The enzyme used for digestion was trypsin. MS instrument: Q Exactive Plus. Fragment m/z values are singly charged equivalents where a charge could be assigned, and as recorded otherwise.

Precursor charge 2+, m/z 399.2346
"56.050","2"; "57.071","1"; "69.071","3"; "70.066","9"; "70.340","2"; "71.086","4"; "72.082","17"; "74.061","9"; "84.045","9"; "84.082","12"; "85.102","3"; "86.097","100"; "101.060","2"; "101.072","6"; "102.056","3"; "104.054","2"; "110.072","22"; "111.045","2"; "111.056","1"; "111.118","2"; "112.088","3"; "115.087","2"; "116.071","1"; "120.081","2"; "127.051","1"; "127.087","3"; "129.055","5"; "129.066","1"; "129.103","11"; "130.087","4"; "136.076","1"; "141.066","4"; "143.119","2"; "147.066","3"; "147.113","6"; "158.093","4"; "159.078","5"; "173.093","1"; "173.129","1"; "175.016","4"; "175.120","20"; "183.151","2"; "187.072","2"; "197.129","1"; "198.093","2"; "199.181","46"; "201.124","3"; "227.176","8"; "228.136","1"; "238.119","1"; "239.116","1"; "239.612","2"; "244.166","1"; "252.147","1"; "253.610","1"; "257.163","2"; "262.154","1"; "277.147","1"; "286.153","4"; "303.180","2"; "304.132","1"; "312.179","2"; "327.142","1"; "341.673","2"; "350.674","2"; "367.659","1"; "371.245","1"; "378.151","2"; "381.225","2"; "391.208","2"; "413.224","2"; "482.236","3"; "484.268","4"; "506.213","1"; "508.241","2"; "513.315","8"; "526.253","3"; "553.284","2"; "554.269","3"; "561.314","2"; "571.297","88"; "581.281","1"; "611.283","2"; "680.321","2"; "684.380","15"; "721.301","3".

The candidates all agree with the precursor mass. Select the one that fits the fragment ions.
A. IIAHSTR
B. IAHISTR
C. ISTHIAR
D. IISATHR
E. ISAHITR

D fits best.

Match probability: 98%
Assignments: 175.12 is y1; 312.18 is y2; 413.22 is y3; 484.27 is y4; 571.30 is y5; 286.15 is y5^2+; 684.38 is y6; 227.18 is b2; 158.09 is y1-NH3; 553.28 is y5-H2O; 554.27 is y5-NH3; 277.15 is y5-H2O^2+; 199.18 is a2; 141.07 is int(SA-H2O); 159.08 is int(SA); 173.09 is int(AT); 173.13 is int(IS-CO); 201.12 is int(IS); 239.12 is int(TH); 74.06 is imm. T; 86.10 is imm. L/I; 110.07 is imm. H; 112.09 is imm. R-NH3